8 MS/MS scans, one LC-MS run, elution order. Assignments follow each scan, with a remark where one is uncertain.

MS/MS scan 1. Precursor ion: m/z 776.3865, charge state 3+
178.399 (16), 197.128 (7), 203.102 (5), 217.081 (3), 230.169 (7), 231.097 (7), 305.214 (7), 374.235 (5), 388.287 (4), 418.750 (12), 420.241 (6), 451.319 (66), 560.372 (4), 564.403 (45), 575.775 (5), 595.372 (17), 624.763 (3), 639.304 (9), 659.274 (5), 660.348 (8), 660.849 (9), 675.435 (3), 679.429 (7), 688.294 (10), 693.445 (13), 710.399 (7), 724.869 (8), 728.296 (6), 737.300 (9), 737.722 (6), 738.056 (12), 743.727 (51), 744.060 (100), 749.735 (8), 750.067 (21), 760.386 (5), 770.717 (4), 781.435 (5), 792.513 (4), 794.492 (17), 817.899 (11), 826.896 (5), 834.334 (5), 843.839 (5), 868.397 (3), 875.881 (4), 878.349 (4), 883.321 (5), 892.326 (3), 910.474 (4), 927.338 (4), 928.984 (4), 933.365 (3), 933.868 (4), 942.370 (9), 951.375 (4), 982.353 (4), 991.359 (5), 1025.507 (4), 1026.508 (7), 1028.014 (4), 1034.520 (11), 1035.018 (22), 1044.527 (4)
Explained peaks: 451.319 = y1 +K[TMTpro]; 595.372 = y3 +GS; 710.399 = y4 +D; 781.435 = y5 +A; 910.474 = y6 +E; 1025.507 = y7 +D; 418.750 = b4++; 660.348 = b9-H3PO4++; 724.869 = b10-H3PO4++; 760.386 = b11-H3PO4++; 817.899 = b12-H3PO4++; 743.727 = prec-H3PO4+++; 305.214 = cleaved tag; 660.849 = b9-H3PO4++ iso1; 744.060 = prec-H3PO4+++ iso1
What it could be: {"[TMTpro]-LRFDIEGS[Phospho]DEADGSK[TMTpro]": "99%"}
Chemical formula: C84[13C]14H158N21[15N]4O37P
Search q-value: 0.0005
Protein's organism: Homo sapiens

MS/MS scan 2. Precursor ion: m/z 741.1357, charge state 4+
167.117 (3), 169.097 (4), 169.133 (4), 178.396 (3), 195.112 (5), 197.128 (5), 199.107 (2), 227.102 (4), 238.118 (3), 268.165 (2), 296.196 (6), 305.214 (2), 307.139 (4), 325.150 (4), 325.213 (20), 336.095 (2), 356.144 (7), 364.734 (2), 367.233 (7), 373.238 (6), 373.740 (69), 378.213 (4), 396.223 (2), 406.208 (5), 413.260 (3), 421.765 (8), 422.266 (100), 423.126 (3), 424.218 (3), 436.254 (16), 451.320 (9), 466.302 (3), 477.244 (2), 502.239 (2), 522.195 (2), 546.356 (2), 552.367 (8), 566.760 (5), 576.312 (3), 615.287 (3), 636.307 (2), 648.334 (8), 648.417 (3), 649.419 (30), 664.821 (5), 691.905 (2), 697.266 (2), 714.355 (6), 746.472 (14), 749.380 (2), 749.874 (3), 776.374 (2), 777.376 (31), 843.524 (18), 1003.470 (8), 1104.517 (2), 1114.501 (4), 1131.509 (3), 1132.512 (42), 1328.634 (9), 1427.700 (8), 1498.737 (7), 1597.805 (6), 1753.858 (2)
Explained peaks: 451.320 = y1 +K[TMTpro]; 552.367 = y2 +T; 649.419 = y3 +P; 325.213 = y3++; 746.472 = y4 +P; 373.740 = y4++; 843.524 = y5 +P; 422.266 = y5++; 436.254 = b1 +[TMTpro]-M; 648.334 = b3 +PD; 777.376 = b4 +E; 1003.470 = b6 +PE; 1132.512 = b7 +E; 1328.634 = b9 +PV; 1427.700 = b10 +V; 1498.737 = b11 +A; 1597.805 = b12 +V; 364.734 = y4-H2O++; 413.260 = y5-H2O++; 1114.501 = b7-H2O; 1753.858 = b14-H3PO4; 749.380 = a4; 1104.517 = a7; 167.117 = int PP-CO; 169.097 = int PA; 169.133 = int PV-CO; 195.112 = int PP; 197.128 = int PV; 199.107 = int PT; 227.102 = int EP; 268.165 = int PAV; 296.196 = int PVV; 336.095 = int S[Phospho]PA; 356.144 = int EPE; 367.233 = int PVVA; 423.126 = int SS[Phospho]PA; 466.302 = int PVVAV; 697.266 = int PDEPEE; 305.214 = cleaved tag
What it could be: {"[TMTpro]-MPDEPEEPVVAVSS[Phospho]PAVPPPTK[TMTpro]": "80%", "[TMTpro]-MPDEPEEPVVAVS[Phospho]SPAVPPPTK[TMTpro]": "15%"}
The site of the modification is ambiguous.
Protein's organism: Homo sapiens

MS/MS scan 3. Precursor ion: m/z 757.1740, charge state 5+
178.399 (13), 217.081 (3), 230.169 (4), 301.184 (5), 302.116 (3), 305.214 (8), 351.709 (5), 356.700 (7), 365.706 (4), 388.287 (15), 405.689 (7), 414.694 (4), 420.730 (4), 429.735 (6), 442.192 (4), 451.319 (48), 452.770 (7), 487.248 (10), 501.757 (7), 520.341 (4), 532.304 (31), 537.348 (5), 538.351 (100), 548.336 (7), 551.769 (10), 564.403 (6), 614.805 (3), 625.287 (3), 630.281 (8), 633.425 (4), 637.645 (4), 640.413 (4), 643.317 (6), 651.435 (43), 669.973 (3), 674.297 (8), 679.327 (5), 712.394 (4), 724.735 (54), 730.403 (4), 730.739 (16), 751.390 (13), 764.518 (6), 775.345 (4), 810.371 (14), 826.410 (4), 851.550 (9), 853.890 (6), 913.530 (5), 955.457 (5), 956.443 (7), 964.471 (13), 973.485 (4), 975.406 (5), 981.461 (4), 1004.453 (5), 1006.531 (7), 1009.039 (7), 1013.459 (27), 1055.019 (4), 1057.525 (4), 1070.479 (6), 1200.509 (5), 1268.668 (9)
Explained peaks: 451.319 = y1 +K[TMTpro]; 538.351 = y2 +S; 651.435 = y3 +L; 764.518 = y4 +L; 851.550 = y5 +S; 630.281 = b3 +[TMTpro]-SGT[Phospho]; 956.443 = b6 +PTQ; 1200.509 = b8 +DE; 1013.459 = b12++; 520.341 = y2-H2O; 633.425 = y3-H2O; 532.304 = b3-H3PO4; 810.371 = b5-H2O; 973.485 = b7-H3PO4; 964.471 = b12-H3PO4++; 1004.453 = b12-H2O++; 217.081 = int DT; 442.192 = int PTQD; 548.336 = int DK[TMTpro]; 826.410 = int M[Oxidation]MDK[TMTpro]; 305.214 = cleaved tag
What it could be: {"[TMTpro]-SGT[Phospho]PTQDEM[Oxidation]MDK[TMTpro]PTSSSVDTMSLLSK[TMTpro]": "60%", "[TMTpro]-S[Phospho]GTPTQDEM[Oxidation]MDK[TMTpro]PTSSSVDTMSLLSK[TMTpro]": "20%", "[TMTpro]-SGT[Phospho]PTQDEMM[Oxidation]DK[TMTpro]PTSSSVDTMSLLSK[TMTpro]": "10%"}
The site of the modification is ambiguous.
Protein's organism: Homo sapiens

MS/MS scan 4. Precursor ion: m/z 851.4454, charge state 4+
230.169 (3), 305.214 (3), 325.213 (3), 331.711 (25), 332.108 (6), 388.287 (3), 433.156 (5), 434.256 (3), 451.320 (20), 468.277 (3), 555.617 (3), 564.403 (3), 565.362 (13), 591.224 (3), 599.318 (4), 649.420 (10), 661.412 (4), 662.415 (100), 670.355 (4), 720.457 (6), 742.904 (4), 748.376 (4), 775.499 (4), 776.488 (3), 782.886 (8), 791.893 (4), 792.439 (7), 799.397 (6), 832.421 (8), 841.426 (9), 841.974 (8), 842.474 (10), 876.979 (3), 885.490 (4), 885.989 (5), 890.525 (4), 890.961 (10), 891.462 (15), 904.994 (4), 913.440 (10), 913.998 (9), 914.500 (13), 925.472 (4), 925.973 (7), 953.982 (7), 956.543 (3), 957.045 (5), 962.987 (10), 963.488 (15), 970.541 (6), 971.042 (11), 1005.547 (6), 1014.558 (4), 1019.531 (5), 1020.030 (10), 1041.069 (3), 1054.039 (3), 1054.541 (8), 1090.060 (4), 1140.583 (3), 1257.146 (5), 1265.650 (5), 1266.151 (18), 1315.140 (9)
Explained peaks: 451.320 = y1 +K[TMTpro]; 565.362 = y2 +N; 662.415 = y3 +P; 331.711 = y3++; 775.499 = y4 +I; 890.525 = y5 +D; 434.256 = b1 +[TMTpro]-E; 748.376 = b11++; 791.893 = b12++ +S; 841.426 = b13++ +V; 890.961 = b14++ +V; 962.987 = b16++ +SG; 1019.531 = b17++ +I; 742.904 = b12-H3PO4++; 782.886 = b12-H2O++; 792.439 = b13-H3PO4++; 832.421 = b13-H2O++; 841.974 = b14-H3PO4++; 885.490 = b15-H3PO4++; 925.472 = b15-H2O++; 913.998 = b16-H3PO4++; 953.982 = b16-H2O++; 970.541 = b17-H3PO4++; 1054.039 = b18-H2O++; 1054.541 = b18-NH3++; 1090.060 = b19-NH3++; 1140.583 = b20-NH3++; 1265.650 = b23-H3PO4++; 332.108 = int SED; 433.156 = int TSED; 305.214 = cleaved tag; 842.474 = b14-H3PO4++ iso1; 885.989 = b15-H3PO4++ iso1; 891.462 = b14++ iso1; 914.500 = b16-H3PO4++ iso1; 925.973 = b15-H2O++ iso1; 963.488 = b16++ iso1; 971.042 = b17-H3PO4++ iso1; 1020.030 = b17++ iso1
What it could be: {"[TMTpro]-EVSSRPST[Phospho]PGLSVVSGISATSEDIPNK[TMTpro]": "45%", "[TMTpro]-EVSSRPS[Phospho]TPGLSVVSGISATSEDIPNK[TMTpro]": "20%", "[TMTpro]-EVS[Phospho]SRPSTPGLSVVSGISATSEDIPNK[TMTpro]": "15%", "[TMTpro]-EVSS[Phospho]RPSTPGLSVVSGISATSEDIPNK[TMTpro]": "15%"}
The site of the modification is ambiguous.
Protein's organism: Homo sapiens

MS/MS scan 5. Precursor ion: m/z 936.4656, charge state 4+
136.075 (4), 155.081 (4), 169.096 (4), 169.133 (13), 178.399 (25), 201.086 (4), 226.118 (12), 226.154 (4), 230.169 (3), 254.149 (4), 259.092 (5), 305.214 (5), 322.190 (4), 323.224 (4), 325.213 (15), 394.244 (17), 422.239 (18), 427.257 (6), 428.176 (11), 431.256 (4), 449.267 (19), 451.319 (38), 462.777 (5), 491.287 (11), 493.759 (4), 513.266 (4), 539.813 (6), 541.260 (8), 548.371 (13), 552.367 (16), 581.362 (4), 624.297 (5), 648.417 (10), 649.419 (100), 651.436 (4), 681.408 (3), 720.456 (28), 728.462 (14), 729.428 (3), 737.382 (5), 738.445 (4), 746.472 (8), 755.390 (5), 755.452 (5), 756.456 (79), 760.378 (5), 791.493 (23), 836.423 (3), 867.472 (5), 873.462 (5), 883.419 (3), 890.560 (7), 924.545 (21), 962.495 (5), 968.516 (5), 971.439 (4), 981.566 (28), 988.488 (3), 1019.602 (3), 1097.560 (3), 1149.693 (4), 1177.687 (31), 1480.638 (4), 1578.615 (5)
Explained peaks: 451.319 = y1 +K[TMTpro]; 552.367 = y2 +T; 649.419 = y3 +P; 325.213 = y3++; 720.456 = y4 +A; 791.493 = y5 +A; 890.560 = y6 +V; 1019.602 = y7 +E; 449.267 = b2 +[TMTpro]-GS; 756.456 = b5 +PPL; 924.545 = b7 +PA; 981.566 = b8 +G; 1177.687 = b10 +PV; 431.256 = b2-H2O; 738.445 = b5-H2O; 728.462 = a5; 1149.693 = a10; 155.081 = int GP; 169.096 = int PA; 201.086 = int EA; 226.118 = int PAG; 254.149 = int GPV; 259.092 = int EE; 422.239 = int PAGPV; 305.214 = cleaved tag
What it could be: {"[TMTpro]-GSPPLPAGPVPS[Phospho]QDITLS[Phospho]SEEEAEVAAPTK[TMTpro]": "20%", "[TMTpro]-GSPPLPAGPVPSQDITLS[Phospho]S[Phospho]EEEAEVAAPTK[TMTpro]": "20%", "[TMTpro]-GSPPLPAGPVPS[Phospho]QDITLSS[Phospho]EEEAEVAAPTK[TMTpro]": "20%", "[TMTpro]-GSPPLPAGPVPS[Phospho]QDIT[Phospho]LSSEEEAEVAAPTK[TMTpro]": "10%"}
The site of the modification is ambiguous.

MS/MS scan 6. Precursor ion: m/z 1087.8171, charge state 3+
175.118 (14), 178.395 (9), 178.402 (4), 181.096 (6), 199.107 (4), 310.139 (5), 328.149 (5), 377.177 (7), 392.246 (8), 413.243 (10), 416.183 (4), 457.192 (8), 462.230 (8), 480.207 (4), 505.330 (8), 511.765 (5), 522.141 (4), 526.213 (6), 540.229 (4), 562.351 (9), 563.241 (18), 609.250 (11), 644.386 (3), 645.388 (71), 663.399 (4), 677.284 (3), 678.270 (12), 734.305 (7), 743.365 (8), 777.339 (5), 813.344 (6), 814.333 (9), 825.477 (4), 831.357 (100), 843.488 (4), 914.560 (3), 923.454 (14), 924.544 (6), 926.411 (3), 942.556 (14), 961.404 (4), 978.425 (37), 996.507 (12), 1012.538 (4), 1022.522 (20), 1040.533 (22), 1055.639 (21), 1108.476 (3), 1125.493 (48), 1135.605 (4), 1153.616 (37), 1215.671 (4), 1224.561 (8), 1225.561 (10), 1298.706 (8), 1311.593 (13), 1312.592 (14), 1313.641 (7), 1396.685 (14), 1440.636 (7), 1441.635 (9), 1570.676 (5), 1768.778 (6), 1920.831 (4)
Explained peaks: 175.118 = y1 +R; 377.177 = y3 +SD; 563.241 = y5 +GE; 677.284 = y6 +N; 734.305 = y7 +G; 831.357 = y8 +P; 416.183 = y8++; 978.425 = y9 +F; 1125.493 = y10 +F; 1224.561 = y11 +V; 1311.593 = y12 +S; 1440.636 = y13 +E; 392.246 = b1 +[TMTpro]-S; 505.330 = b2 +L; 562.351 = b3 +G; 743.365 = b4 +T[Phospho]; 1040.533 = b7 +PTV; 1153.616 = b8 +I; 1313.641 = b9 +C[Carbamidomethyl]; 813.344 = y8-H2O; 814.333 = y8-NH3; 961.404 = y9-NH3; 1108.476 = y10-NH3; 645.388 = b4-H3PO4; 843.488 = b6-H3PO4; 923.454 = b6-H2O; 942.556 = b7-H3PO4; 1022.522 = b7-H2O; 1055.639 = b8-H3PO4; 1135.605 = b8-H2O; 1215.671 = b9-H3PO4; 1396.685 = b10-H3PO4; 1012.538 = a7; 181.096 = int PT-H2O; 199.107 = int PT; 310.139 = int PTE-H2O; 328.149 = int PTE; 457.192 = int PTEE; 1225.561 = y11 iso1; 1312.592 = y12 iso1; 1441.635 = y13 iso1
What it could be: {"[TMTpro]-SLGT[Phospho]PTVIC[Carbamidomethyl]T[Phospho]PTEESVFFPGNGESDR": "90%", "[TMTpro]-SLGT[Phospho]PTVIC[Carbamidomethyl]TPT[Phospho]EESVFFPGNGESDR": "5%"}
The site of the modification is ambiguous.
Chemical formula: C128[13C]7H212N32[15N]2O53P2S
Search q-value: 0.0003
Protein's organism: Homo sapiens

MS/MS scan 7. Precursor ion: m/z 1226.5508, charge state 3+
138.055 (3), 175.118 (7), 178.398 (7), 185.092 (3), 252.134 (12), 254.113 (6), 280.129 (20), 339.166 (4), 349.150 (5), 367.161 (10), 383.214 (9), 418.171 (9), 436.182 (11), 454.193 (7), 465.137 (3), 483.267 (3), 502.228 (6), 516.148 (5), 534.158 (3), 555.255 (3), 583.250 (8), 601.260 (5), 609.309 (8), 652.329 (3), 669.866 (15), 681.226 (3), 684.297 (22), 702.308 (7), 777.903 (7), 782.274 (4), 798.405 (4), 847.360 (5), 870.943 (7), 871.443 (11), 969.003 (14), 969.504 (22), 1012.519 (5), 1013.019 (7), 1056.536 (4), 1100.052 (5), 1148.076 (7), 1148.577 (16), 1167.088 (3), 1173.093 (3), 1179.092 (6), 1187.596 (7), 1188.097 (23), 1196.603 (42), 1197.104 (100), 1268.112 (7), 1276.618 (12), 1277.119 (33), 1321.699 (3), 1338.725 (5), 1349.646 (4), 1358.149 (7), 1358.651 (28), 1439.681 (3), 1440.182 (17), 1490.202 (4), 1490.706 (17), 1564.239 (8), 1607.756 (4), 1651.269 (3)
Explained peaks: 175.118 = y1 +R; 383.214 = y3 +HA; 609.309 = y5 +PE; 483.267 = y8++ +SLR; 1338.725 = y11 +PLY; 669.866 = y11++; 777.903 = y13++ +SE; 870.943 = y14++ +W; 969.003 = y16++ +PV; 1012.519 = y17++ +S; 1148.076 = y20++ +PSS; 1196.603 = y21++ +P; 1276.618 = y22++ +C[Carbamidomethyl]; 1358.149 = y23++ +Y; 1439.681 = y24++ +Y; 1490.202 = y25++ +T; 465.137 = b4; 1321.699 = y11-NH3; 1187.596 = y21-H2O++; 1188.097 = y21-NH3++; 1268.112 = y22-NH3++; 1349.646 = y23-NH3++; 280.129 = b3-H3PO4; 367.161 = b4-H3PO4; 454.193 = b5-H3PO4; 534.158 = b5-H2O; 601.260 = b6-H3PO4; 681.226 = b6-H2O; 702.308 = b7-H3PO4; 782.274 = b7-H2O; 502.228 = int VWSE; 871.443 = y14++ iso1; 969.504 = y16++ iso1; 1013.019 = y17++ iso1; 1148.577 = y20++ iso1; 1197.104 = y21++ iso1; 1277.119 = y22++ iso1
What it could be: {"[Acetyl]-AS[Phospho]PSSFTYYC[Carbamidomethyl]PPSSSPVWSEPLYSLRPEHAR": "80%", "[Acetyl]-ASPS[Phospho]SFTYYC[Carbamidomethyl]PPSSSPVWSEPLYSLRPEHAR": "15%"}
The site of the modification is ambiguous.
Protein's organism: Homo sapiens

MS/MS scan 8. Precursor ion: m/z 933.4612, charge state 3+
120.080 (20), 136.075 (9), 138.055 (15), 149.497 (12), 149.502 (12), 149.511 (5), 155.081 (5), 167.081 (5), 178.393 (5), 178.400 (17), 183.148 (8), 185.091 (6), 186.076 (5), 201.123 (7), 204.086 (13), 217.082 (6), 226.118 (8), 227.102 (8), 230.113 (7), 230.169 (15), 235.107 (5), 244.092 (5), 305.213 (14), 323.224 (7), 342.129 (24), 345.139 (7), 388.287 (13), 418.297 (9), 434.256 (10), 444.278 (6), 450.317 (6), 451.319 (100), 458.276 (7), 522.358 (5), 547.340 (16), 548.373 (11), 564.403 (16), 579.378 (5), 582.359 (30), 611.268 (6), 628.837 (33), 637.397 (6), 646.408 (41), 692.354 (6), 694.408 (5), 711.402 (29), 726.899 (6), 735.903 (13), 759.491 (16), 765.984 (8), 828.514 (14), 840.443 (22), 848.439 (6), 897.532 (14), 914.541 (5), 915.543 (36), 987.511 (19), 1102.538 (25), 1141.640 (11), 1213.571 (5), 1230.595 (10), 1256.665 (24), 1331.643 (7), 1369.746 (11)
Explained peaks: 451.319 = y1 +K[TMTpro]; 582.359 = y2 +M; 711.402 = y3 +E; 840.443 = y4 +E; 987.511 = y5 +F; 1102.538 = y6 +D; 1230.595 = y7 +Q; 1331.643 = y8 +T; 434.256 = b1 +[TMTpro]-E; 547.340 = b2 +L; 646.408 = b3 +V; 759.491 = b4 +L; 1213.571 = y7-NH3; 828.514 = b5-H2O; 915.543 = b6-H3PO4; 1141.640 = b8-H3PO4; 1256.665 = b9-H3PO4; 1369.746 = b10-H3PO4; 201.123 = int LS; 227.102 = int PE; 230.113 = int TQ; 244.092 = int QD; 342.129 = int PED; 345.139 = int TQD; 120.080 = imm F; 305.213 = cleaved tag
What it could be: {"[TMTpro]-ELVLSS[Phospho]PEDLTQDFEEMK[TMTpro]": "60%", "[TMTpro]-ELVLS[Phospho]SPEDLTQDFEEMK[TMTpro]": "40%"}
The site of the modification is ambiguous.
Protein's organism: Homo sapiens

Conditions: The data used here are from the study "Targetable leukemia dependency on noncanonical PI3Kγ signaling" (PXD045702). This one is from Homo sapiens. The study examines the dependency of acute leukemia cells on noncanonical PI3Kγ signaling, including PAK1 as a substrate, and the effects of the PI3Kγ inhibitor eganelisib. These runs are two injections of one TMTpro-18plex multiplexed phosphopeptide-enriched sample, so the conditions are mixed within each run. Recorded for this sample: extract: phosphopeptide enrichment (Fe-NTA). Enzymatic digestion was performed using trypsin. Spectra from Orbitrap Fusion Lumos, fragmentation method HCD.